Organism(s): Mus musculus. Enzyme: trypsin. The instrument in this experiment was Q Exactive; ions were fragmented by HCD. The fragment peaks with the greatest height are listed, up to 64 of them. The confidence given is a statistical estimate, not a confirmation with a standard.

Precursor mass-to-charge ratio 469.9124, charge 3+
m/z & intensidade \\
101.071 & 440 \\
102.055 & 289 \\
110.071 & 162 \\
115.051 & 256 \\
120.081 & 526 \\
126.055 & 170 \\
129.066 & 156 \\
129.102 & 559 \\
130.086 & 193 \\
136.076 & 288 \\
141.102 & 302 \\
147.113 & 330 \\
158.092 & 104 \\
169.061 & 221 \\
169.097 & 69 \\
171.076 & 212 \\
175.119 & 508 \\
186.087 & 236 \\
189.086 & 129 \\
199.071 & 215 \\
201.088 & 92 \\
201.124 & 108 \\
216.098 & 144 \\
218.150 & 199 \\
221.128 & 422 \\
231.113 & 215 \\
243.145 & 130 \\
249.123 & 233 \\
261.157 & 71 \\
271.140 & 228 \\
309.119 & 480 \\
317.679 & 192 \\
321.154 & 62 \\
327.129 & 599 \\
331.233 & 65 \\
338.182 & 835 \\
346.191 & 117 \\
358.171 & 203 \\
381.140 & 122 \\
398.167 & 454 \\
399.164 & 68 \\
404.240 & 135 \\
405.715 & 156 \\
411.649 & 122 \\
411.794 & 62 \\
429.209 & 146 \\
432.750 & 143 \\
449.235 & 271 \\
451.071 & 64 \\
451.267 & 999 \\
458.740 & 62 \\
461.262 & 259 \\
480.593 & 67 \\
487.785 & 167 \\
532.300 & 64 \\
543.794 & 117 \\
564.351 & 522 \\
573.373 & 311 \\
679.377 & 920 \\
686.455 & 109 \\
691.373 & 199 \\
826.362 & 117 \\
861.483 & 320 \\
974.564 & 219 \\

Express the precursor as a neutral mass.
From (m/z − 1.00728) × 3 we get 1406.715 Da.

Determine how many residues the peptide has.
It contains 11 residues.

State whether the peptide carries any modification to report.
Yes; a diglycine remnant of ubiquitin on K6.

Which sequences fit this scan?
ESQAAK(+114.04)DLLYR [99%]

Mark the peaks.
175.119 y1, 338.182 y2, 451.267 y3, 564.351 y4, 679.377 y5, 461.262 y6++, 532.300 y8++, 158.092 y1-NH3, 321.154 y2-NH3, 199.071 b2-H2O, 327.129 b3-H2O, 398.167 b4-H2O, 826.362 b7-H2O, 102.055 a1, 189.086 a2, 271.140 QAA internal, 358.171 SQAA internal, 429.209 AK(+114.04)D internal, 101.071 immonium Q, 136.076 immonium Y